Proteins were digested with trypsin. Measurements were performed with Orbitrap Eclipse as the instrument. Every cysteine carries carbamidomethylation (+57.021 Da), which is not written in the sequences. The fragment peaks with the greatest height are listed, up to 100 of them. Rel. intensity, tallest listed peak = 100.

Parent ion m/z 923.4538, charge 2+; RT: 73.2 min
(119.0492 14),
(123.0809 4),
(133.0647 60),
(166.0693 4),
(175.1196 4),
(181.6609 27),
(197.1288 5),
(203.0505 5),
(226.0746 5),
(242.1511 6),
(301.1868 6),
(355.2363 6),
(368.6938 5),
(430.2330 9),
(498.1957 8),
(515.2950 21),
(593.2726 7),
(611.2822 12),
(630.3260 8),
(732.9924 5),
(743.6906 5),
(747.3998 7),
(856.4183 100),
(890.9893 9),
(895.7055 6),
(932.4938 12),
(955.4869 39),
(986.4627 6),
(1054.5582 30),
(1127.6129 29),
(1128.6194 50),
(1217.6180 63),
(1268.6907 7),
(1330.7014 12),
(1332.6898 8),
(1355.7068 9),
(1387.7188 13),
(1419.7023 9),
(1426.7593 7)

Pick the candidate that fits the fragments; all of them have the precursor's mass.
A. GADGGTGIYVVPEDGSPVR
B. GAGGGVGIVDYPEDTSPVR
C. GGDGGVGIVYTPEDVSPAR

Answer: A
Matched b and y fragment ions: 9 for A, 1 for B and 2 for C.

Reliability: secure
Peaks accounted for: {"y1": 175.1196, "y5": 515.2950, "y6": 630.3260, "y8": 856.4183, "y9": 955.4869, "y10": 1054.5582, "y11": 1217.6180, "y12": 1330.7014, "y13": 1387.7188, "b7-H2O": 498.1957, "b8-H2O": 611.2822, "int VP": 197.1288}